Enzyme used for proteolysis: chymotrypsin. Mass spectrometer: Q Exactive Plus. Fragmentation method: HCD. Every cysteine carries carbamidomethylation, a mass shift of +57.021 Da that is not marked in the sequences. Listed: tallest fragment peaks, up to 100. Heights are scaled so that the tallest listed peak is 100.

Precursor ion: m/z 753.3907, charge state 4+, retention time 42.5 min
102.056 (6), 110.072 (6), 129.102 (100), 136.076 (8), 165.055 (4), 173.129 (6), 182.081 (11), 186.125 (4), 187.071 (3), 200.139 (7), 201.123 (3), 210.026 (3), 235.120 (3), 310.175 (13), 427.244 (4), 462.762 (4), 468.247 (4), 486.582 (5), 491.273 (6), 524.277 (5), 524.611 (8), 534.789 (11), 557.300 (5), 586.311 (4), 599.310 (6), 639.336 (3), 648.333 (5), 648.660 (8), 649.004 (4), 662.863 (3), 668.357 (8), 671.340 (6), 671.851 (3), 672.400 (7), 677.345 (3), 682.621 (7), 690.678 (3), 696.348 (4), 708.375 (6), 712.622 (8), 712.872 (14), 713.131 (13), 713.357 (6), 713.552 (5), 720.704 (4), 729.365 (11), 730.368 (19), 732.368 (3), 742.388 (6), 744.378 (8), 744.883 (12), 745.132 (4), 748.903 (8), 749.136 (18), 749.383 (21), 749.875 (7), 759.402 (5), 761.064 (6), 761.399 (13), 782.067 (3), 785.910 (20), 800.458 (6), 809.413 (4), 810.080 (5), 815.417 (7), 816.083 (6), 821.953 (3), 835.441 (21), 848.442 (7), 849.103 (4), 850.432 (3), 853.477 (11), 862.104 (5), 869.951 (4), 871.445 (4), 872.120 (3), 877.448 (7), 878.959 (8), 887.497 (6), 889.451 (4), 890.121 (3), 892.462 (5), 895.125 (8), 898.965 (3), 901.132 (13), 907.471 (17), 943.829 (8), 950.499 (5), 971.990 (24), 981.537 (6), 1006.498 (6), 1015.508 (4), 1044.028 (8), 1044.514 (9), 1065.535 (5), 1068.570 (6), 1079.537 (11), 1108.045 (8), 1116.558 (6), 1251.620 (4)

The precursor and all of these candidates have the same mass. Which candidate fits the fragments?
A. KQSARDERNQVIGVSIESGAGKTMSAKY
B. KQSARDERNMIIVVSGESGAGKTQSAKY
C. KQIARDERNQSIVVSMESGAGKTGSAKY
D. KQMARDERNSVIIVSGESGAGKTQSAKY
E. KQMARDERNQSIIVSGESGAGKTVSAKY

Best fit: E
How many b and y ions match? 8 for A, 8 for B, 7 for C, 11 for D and 37 for E.

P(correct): 99%
Ions assigned: imm. E 102.056 | imm. Y 136.076 | internal SI-CO 173.129 | y1 182.081 | internal GK 186.125 | internal GE 187.071 | internal AK 200.139 | internal SI 201.123 | y2 310.175 | y8 2+ 427.244 | y9 2+ 462.762 | y4 468.247 | b12 3+ 486.582 | y10 2+ 491.273 | b13 3+ 524.277 | b13 3+ 13C 524.611 | y11 2+ 534.789 | b14 3+ 557.300 | b15 3+ 586.311 | y12 2+ 599.310 | b17 3+ 648.333 | y6 668.357 | y14 2+ 671.340 | b18 3+ 677.345 | b19 3+ 696.348 | b12 2+ 729.365 | b6 730.368 | precursor-NH3 4+ 749.136 | precursor-NH3 4+ 13C 749.383 | y22 3+ 761.064 | y22 3+ 13C 761.399 | b13 2+ 785.910 | b23 3+ 815.417 | b14 2+ 835.441 | b24 3+ 848.442 | y8 853.477 | b15-H2O 2+ 869.951 | b25 3+ 877.448 | b15 2+ 878.959 | b16-NH3 2+ 898.965 | b26 3+ 901.132 | b16 2+ 907.471 | b27 3+ 943.829 | b17 2+ 971.990 | y10 981.537 | b18-H2O 2+ 1006.498 | b8 1015.508 | b19 2+ 1044.028 | y11 1068.570 | b20 2+ 1079.537 | b21 2+ 1108.045